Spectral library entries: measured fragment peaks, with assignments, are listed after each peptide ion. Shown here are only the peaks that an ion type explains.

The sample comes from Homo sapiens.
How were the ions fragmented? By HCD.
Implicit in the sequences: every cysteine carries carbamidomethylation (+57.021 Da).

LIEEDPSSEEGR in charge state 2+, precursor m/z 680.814
mz = 175.119 | rel_int = 0.016 | ion = y1+; mz = 199.181 | rel_int = 0.874 | ion = a2+; mz = 213.087 | rel_int = 0.017 | ion = DP internal; mz = 215.139 | rel_int = 0.024 | ion = IE-CO internal; mz = 227.175 | rel_int = 0.453 | ion = b2+; mz = 231.098 | rel_int = 0.019 | ion = EE-CO internal; mz = 232.140 | rel_int = 0.098 | ion = y2+; mz = 241.082 | rel_int = 0.085 | ion = EE-H2O internal; mz = 243.134 | rel_int = 0.058 | ion = IE internal; mz = 259.092 | rel_int = 0.071 | ion = EE internal;
mz = 356.109 | rel_int = 0.167 | ion = EED-H2O internal; mz = 356.218 | rel_int = 0.137 | ion = b3+; mz = 361.183 | rel_int = 0.090 | ion = y3+; mz = 372.177 | rel_int = 0.036 | ion = IEE internal; mz = 374.120 | rel_int = 0.104 | ion = EED internal; mz = 381.176 | rel_int = 0.017 | ion = y7++; mz = 457.266 | rel_int = 0.018 | ion = a4+; mz = 485.260 | rel_int = 0.064 | ion = b4+; mz = 487.205 | rel_int = 0.033 | ion = IEED internal; mz = 490.225 | rel_int = 0.070 | ion = y4+;
mz = 577.257 | rel_int = 0.090 | ion = y5+; mz = 582.278 | rel_int = 0.016 | ion = b5-H2O+; mz = 600.288 | rel_int = 0.154 | ion = b5+; mz = 664.289 | rel_int = 0.075 | ion = y6+; mz = 761.343 | rel_int = 1.000 | ion = y7+; mz = 876.369 | rel_int = 0.264 | ion = y8+; mz = 987.395 | rel_int = 0.020 | ion = y9-H2O+; mz = 1005.413 | rel_int = 0.214 | ion = y9+; mz = 1116.445 | rel_int = 0.065 | ion = y10-H2O+; mz = 1134.455 | rel_int = 0.490 | ion = y10+
How sure: near certain, 99%